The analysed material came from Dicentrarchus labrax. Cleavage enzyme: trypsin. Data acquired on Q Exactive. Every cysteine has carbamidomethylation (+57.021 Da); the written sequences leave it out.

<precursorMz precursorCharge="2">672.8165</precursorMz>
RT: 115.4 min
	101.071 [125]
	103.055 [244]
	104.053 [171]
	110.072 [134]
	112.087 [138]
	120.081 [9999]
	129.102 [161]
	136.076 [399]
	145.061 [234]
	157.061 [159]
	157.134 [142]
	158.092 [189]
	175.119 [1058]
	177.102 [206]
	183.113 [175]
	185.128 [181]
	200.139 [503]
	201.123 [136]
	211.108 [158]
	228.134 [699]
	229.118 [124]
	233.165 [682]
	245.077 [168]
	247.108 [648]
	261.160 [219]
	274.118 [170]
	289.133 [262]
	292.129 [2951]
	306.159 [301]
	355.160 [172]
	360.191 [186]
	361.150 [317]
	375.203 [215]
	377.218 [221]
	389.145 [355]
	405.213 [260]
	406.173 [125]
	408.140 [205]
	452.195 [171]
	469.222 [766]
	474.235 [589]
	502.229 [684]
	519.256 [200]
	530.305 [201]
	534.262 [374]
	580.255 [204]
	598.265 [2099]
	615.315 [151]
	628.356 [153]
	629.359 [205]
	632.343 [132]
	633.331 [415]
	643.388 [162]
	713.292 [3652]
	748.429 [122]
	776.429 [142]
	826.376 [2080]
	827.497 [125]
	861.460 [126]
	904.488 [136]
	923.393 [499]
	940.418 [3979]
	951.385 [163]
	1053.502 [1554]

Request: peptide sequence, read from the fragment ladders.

The uncharged mass of the precursor at m/z 672.8165 (2+) is 1343.618 Da.

y ions in order from the C-terminus, measured from water plus a proton (19.018):
y1 175.119: +156.101 = R
y2 306.159: +131.040 = M
y3 469.222: +163.063 = Y
y4 598.265: +129.043 = E
y5 713.292: +115.027 = D
y6 826.376: +113.084 = L/I
y7 940.418: +114.042 = N
y8 1053.502: +113.084 = L/I
Last y ion to MH+: 291.12 = a gap, perhaps Q + Y

b series read N-terminus first; origin at a proton (1.007):
b2 145.061: +144.054 = a gap, perhaps G + S
b3 292.129: +147.068 = F
b4 405.213: +113.084 = L/I
b5 519.256: +114.043 = N
b6 632.343: +113.087 = L/I

Sequence with mass gaps: [144.054 Da]FLNLDEYMR. Any L could be I.

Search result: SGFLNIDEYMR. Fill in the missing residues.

144.054 = SG (calculated 144.053)
Whole peptide: calculated 1343.618 Da, measured 1343.618.

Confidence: 99%
Fragment matches: [(175.119, "y1"), (306.159, "y2"), (469.222, "y3"), (598.265, "y4"), (713.292, "y5"), (826.376, "y6"), (940.418, "y7"), (1053.502, "y8"), (145.061, "b2"), (292.129, "b3"), (405.213, "b4"), (519.256, "b5"), (632.343, "b6"), (158.092, "y1-17"), (289.133, "y2-17"), (452.195, "y3-17"), (580.255, "y4-18"), (923.393, "y7-17"), (274.118, "b3-18"), (502.229, "b5-17"), (615.315, "b6-17"), (377.218, "a4"), (200.139, "internal LN-28"), (201.123, "internal ID-28"), (228.134, "internal LN"), (229.118, "internal ID"), (233.165, "internal FL-28"), (245.077, "internal DE"), (261.160, "internal FL"), (375.203, "internal FLN"), (408.140, "internal DEY"), (104.053, "imm(M)"), (112.087, "imm(R-17)"), (120.081, "imm(F)"), (136.076, "imm(Y)")]